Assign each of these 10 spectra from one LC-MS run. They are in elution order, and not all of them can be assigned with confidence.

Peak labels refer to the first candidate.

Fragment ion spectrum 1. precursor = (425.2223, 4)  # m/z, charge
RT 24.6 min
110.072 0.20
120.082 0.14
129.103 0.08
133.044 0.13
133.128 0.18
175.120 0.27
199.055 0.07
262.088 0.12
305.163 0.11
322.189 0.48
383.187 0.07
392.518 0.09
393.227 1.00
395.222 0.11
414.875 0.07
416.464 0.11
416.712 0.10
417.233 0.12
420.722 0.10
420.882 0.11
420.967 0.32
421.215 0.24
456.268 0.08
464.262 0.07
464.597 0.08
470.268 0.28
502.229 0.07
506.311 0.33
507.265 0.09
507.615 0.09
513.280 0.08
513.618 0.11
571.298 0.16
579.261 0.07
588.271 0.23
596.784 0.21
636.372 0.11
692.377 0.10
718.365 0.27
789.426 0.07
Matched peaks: 175.120 -> y1, 322.189 -> y2, 393.227 -> y3, 506.311 -> y4, 692.377 -> y6, 789.426 -> y7, 395.222 -> y7^2+, 636.372 -> y11^2+, 470.268 -> y12^3+, 513.280 -> y13^3+, 596.784 -> b10^2+, 305.163 -> y2-17, 588.271 -> b10-17^2+, 133.044 -> a1, 262.088 -> a2, 420.722 -> p-18^4+, 420.967 -> p-17^4+, 110.072 -> Imm-H, 120.082 -> Imm-F, 421.215 -> p-17^4+ isotope, 513.618 -> y13^3+ isotope
Rank 1: C[Carbamidomethyl]EHTRPKPGELAFR
How sure: 0.99
Precursor error: +7.8 ppm | Taxon: Homo sapiens

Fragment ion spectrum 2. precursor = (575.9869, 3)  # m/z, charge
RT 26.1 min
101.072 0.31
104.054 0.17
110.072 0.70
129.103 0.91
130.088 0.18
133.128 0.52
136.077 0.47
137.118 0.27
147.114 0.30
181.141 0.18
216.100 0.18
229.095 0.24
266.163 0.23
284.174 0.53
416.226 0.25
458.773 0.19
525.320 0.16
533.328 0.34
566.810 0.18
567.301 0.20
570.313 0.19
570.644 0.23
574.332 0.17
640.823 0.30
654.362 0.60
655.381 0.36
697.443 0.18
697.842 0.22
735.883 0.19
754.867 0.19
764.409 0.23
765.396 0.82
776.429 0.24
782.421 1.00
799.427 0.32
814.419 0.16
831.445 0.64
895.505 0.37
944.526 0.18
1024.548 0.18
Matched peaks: 147.114 -> y1, 284.174 -> y2, 525.320 -> y4, 654.362 -> y5, 782.421 -> y6, 895.505 -> y7, 1024.548 -> y8, 799.427 -> y13^2+, 129.103 -> b2^2+, 831.445 -> b7, 416.226 -> b7^2+, 944.526 -> b8, 130.088 -> y1-17, 266.163 -> y2-18, 764.409 -> y6-18, 765.396 -> y6-17, 814.419 -> b7-17, 570.313 -> p-17^3+, 216.100 -> SQ internal, 101.072 -> Imm-Q, 104.054 -> Imm-M, 110.072 -> Imm-H, 570.644 -> p-17^3+ isotope
Rank 1: KKVMSQEIQEQLHK
How sure: 0.99
Precursor error: +8.4 ppm | Taxon: Homo sapiens

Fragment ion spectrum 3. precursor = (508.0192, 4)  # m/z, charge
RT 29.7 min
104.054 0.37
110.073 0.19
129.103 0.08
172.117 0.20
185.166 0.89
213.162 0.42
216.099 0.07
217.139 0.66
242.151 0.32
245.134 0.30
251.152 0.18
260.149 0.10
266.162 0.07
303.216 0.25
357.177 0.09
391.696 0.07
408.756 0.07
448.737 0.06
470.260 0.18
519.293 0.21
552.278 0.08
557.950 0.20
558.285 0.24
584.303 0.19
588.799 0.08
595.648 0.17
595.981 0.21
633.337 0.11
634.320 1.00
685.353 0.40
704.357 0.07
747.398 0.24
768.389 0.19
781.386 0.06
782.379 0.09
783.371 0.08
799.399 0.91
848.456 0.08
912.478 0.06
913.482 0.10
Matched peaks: 303.216 -> y2, 519.293 -> y4, 260.149 -> y4^2+, 634.320 -> y5, 747.398 -> y6, 848.456 -> y7, 588.799 -> y10^2+, 557.950 -> y14^3+, 595.648 -> y15^3+, 633.337 -> y16^3+, 245.134 -> b2, 799.399 -> b14^2+, 217.139 -> a2, 216.099 -> NT internal, 251.152 -> IH internal, 266.162 -> HK internal, 104.054 -> Imm-M, 110.073 -> Imm-H, 558.285 -> y14^3+ isotope, 595.981 -> y15^3+ isotope
Rank 1: MLIHKTEDVNTLDSEKR
How sure: 0.99
Precursor error: +8.2 ppm | Taxon: Homo sapiens

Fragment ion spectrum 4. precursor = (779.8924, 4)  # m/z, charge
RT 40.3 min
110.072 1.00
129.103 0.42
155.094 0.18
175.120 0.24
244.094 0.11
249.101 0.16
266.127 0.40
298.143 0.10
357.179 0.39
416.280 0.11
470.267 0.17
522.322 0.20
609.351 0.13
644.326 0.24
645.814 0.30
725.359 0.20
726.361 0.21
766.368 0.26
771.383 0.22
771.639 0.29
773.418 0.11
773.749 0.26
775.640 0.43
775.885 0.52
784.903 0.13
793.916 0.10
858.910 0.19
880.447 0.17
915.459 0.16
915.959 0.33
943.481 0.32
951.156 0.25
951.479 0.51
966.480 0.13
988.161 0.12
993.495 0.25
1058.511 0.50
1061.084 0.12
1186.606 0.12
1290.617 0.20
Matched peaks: 175.120 -> y1, 522.322 -> y4, 609.351 -> y5, 943.481 -> y8, 1058.511 -> y9, 1186.606 -> y10, 951.156 -> y25^3+, 266.127 -> b2, 644.326 -> b11^2+, 766.368 -> b13^2+, 858.910 -> b15^2+, 915.459 -> b16^2+, 725.359 -> b19^3+, 784.903 -> y14-17^2+, 249.101 -> b2-17, 775.640 -> p-17^4+, 244.094 -> DQ internal, 110.072 -> Imm-H, 775.885 -> p-17^4+ isotope, 915.959 -> b16^2+ isotope
Rank 1: HQNVQLPREGQEDQGLTKDYGNSPLHR
How sure: 0.90
Precursor error: +7.1 ppm | Taxon: Homo sapiens

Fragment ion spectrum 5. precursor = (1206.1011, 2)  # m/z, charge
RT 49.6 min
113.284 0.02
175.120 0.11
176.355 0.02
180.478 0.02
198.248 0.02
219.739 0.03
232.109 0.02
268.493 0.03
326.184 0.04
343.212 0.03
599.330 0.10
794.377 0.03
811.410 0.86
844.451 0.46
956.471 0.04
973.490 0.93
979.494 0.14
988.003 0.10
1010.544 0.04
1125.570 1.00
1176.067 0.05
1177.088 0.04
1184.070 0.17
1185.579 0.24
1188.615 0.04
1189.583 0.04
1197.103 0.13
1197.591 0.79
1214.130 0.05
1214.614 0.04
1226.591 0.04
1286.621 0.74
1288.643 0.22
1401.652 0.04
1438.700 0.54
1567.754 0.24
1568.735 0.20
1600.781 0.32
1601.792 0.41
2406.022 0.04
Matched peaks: 175.120 -> y1, 343.212 -> y3, 844.451 -> y7, 973.490 -> y8, 1185.579 -> y10, 1286.621 -> y11, 1401.652 -> y12, 1600.781 -> y14, 599.330 -> b6, 811.410 -> b8, 1010.544 -> b10, 1125.570 -> b11, 1438.700 -> b14, 1567.754 -> b15, 326.184 -> y3-17, 956.471 -> y8-17, 794.377 -> b8-17, 1197.103 -> p-18^2+, 1197.591 -> p-17^2+, 1601.792 -> y14 isotope
Rank 1: RAAATQPDAKDTPDEPWAFPAR
How sure: 0.90
Precursor error: +8.7 ppm | Taxon: Homo sapiens

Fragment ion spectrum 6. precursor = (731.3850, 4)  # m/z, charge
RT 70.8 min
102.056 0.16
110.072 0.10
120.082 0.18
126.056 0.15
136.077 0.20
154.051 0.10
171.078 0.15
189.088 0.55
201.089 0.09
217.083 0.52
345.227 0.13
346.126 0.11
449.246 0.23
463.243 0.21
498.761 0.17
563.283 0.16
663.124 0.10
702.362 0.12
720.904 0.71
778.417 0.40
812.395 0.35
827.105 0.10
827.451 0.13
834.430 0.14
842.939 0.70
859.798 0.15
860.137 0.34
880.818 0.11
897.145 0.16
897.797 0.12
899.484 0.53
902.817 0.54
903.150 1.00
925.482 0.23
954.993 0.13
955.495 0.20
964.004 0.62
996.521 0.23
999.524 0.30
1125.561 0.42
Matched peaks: 345.227 -> y3, 702.362 -> y6, 720.904 -> y12^2+, 778.417 -> y13^2+, 842.939 -> y14^2+, 899.484 -> y15^2+, 964.004 -> y16^2+, 999.524 -> y17^2+, 859.798 -> y22^3+, 902.817 -> y23^3+, 217.083 -> b2, 346.126 -> b3, 812.395 -> b7, 925.482 -> b8, 463.243 -> b8^2+, 996.521 -> b9, 498.761 -> b9^2+, 1125.561 -> b10, 563.283 -> b10^2+, 834.430 -> y14-17^2+, 954.993 -> y16-18^2+, 955.495 -> y16-17^2+, 189.088 -> a2, 201.089 -> AE internal, 102.056 -> Imm-E, 860.137 -> y22^3+ isotope, 903.150 -> y23^3+ isotope
Rank 1: SEEVRPNIAEIEDIRVLQENNEGLR
How sure: 0.90
Precursor error: +9.1 ppm | Taxon: Homo sapiens

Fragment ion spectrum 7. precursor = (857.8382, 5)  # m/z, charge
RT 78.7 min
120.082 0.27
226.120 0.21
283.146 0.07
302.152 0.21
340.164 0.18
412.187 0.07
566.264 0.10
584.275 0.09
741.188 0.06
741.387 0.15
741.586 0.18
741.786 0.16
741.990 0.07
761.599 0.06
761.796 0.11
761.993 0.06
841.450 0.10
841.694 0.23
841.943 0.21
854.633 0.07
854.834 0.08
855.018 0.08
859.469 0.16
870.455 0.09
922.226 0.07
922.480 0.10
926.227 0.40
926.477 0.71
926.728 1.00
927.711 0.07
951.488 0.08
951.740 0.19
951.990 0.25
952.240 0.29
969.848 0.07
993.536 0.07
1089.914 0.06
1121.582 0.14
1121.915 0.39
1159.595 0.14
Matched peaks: 969.848 -> y24^3+, 1121.582 -> y29^3+, 1159.595 -> y30^3+, 584.275 -> b5, 302.152 -> b3-18, 566.264 -> b5-18, 120.082 -> Imm-F, 1121.915 -> y29^3+ isotope
Rank 1: ATFYTPQNPSSLAPAPLRPLEDREQLYSTILSHQC[Carbamidomethyl]QR
How sure: 0.60

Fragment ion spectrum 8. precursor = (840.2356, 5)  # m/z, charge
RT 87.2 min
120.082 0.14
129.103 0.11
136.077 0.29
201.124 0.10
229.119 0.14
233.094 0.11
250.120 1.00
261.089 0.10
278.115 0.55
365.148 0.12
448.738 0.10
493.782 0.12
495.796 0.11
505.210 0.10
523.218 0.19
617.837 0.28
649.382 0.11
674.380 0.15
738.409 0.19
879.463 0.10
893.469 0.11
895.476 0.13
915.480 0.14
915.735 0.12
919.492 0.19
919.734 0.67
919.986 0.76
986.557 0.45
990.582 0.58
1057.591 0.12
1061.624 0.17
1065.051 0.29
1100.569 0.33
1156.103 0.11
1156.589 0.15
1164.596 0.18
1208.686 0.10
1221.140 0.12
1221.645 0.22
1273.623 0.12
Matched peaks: 893.469 -> y7, 1273.623 -> y11, 1065.051 -> y19^2+, 1100.569 -> y20^2+, 1164.596 -> y21^2+, 1221.140 -> y22^2+, 278.115 -> b2, 365.148 -> b3, 523.218 -> b5, 919.492 -> y16-18^2+, 919.986 -> y16-17^2+, 261.089 -> b2-17, 505.210 -> b5-18, 250.120 -> a2, 201.124 -> TV internal, 229.119 -> VE internal, 120.082 -> Imm-F, 136.077 -> Imm-Y, 1221.645 -> y22^2+ isotope
Rank 1: NYSGTPPPALHEGPPLQLQAGDTVELLKGDAHSLFWQGR
How sure: 0.60

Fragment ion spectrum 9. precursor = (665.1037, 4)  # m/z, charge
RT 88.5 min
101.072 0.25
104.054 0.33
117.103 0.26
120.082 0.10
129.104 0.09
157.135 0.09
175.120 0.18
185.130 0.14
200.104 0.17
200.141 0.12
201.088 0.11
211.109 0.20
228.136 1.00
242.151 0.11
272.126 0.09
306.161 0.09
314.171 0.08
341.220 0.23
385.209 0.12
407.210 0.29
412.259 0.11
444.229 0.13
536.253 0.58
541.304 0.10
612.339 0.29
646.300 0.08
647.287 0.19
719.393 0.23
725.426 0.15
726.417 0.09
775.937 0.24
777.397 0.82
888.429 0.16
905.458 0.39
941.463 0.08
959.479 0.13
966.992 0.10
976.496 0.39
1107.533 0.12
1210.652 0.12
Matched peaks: 175.120 -> y1, 306.161 -> y2, 407.210 -> y3, 536.253 -> y4, 777.397 -> y6, 905.458 -> y7, 976.496 -> y8, 1107.533 -> y9, 966.992 -> y16^2+, 228.136 -> b2, 341.220 -> b3, 412.259 -> b4, 541.304 -> b5, 612.339 -> b6, 725.426 -> b7, 719.393 -> b13^2+, 775.937 -> b14^2+, 646.300 -> y5-18, 647.287 -> y5-17, 888.429 -> y7-17, 444.229 -> y7-18^2+, 211.109 -> b2-17, 200.141 -> a2, 157.135 -> IA-28 internal, 185.130 -> IA internal, 200.104 -> AQ internal, 201.088 -> AE internal, 242.151 -> QI internal, 272.126 -> AEA internal, 314.171 -> IAE internal, 385.209 -> IAEA internal, 101.072 -> Imm-Q, 104.054 -> Imm-M
Rank 1: VQIAEAINLQDKNLMAQLQETMR
How sure: 0.99
Precursor error: +6.8 ppm | Taxon: Homo sapiens

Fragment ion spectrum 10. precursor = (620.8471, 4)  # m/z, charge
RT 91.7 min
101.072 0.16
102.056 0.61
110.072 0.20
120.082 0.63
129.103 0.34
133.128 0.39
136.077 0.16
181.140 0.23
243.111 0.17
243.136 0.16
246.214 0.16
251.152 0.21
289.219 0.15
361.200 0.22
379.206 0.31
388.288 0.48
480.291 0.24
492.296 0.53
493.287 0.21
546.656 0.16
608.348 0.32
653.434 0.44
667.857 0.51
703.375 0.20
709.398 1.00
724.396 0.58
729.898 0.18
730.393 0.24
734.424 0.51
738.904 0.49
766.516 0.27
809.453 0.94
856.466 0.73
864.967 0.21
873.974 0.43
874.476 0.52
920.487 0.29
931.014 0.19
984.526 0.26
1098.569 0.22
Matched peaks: 667.857 -> y11^2+, 724.396 -> y12^2+, 809.453 -> y14^2+, 873.974 -> y15^2+, 251.152 -> b2, 492.296 -> b4, 734.424 -> b6, 920.487 -> b8, 129.103 -> y1-18, 864.967 -> y15-18^2+, 361.200 -> b3-18, 101.072 -> Imm-Q, 102.056 -> Imm-E, 110.072 -> Imm-H, 874.476 -> y15^2+ isotope
Rank 1: HLQIEIEGLIDQMIDKTKVEK
How sure: 0.90
Precursor error: +9.5 ppm | Taxon: Homo sapiens

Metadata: The material is from Homo sapiens. Conditions of this sample: extract: whole proteome; method: triplex SILAC (light/medium/heavy), basic reversed-phase fractionation, Q Exactive; silac mix: light DMSO, medium lenalidomide 1 uM, heavy lenalidomide 10 uM; fraction: 22. The proteins underwent trypsin digestion. MS/MS fragmentation: HCD.